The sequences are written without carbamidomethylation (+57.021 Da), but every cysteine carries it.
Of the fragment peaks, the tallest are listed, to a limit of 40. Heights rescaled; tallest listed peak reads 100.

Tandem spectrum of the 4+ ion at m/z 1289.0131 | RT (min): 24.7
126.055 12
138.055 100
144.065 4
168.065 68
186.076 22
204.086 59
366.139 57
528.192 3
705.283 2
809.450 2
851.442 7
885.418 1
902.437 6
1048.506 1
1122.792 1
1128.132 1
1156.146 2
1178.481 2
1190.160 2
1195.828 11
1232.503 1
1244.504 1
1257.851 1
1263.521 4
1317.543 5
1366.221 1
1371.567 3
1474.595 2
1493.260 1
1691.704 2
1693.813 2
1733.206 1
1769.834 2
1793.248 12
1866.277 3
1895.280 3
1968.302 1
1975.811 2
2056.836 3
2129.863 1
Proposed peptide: unassigned
Observed mass: 5152.023 Da

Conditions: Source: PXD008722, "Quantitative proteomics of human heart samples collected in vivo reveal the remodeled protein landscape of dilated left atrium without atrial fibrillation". The sample material stems from Homo sapiens. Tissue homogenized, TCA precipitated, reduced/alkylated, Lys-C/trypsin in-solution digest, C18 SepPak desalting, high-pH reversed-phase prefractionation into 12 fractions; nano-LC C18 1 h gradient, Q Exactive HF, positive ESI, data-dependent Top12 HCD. Protease: trypsin. Frag. method: HCD.